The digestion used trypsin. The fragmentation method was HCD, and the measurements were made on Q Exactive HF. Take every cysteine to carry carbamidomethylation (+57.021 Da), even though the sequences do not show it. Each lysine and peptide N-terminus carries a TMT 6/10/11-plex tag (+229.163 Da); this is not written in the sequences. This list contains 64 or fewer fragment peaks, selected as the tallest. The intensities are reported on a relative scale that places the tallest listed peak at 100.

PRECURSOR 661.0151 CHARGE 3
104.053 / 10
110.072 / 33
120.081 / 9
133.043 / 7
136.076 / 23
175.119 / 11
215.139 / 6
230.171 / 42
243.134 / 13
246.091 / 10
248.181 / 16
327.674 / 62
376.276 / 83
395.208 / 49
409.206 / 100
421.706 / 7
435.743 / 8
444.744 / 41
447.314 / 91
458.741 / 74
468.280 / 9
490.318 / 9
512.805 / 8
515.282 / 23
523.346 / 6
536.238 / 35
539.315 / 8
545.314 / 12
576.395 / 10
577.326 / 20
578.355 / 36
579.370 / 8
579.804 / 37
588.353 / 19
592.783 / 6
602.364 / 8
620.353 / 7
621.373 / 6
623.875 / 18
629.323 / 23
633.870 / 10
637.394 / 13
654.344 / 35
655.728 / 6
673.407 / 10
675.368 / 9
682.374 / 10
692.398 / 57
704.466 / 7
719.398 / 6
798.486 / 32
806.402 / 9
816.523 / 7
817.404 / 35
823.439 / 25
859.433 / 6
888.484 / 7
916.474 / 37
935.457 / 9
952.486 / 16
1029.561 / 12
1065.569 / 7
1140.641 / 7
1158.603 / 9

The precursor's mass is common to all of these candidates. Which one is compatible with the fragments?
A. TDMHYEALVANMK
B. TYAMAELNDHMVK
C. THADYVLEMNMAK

THADYVLEMNMAK (C).

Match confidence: 99%
Peak annotations:
409.206 → b5^2+
447.314 → y2
376.276 → y1
458.741 → b6^2+
327.674 → b4^2+
692.398 → y4
230.171 → intact tag
579.804 → b8^2+
916.474 → b6
578.355 → y3
654.344 → b4
817.404 → b5
110.072 → H immonium
823.439 → y5
515.282 → b7^2+
136.076 → Y immonium
952.486 → y6
243.134 → internal LE
1029.561 → b7
104.053 → M immonium
246.091 → internal MN
468.280 → b2
935.457 → y6-17
1158.603 → b8
675.368 → y4-17
539.315 → b3
888.484 → a6
1065.569 → y7
215.139 → internal LE-28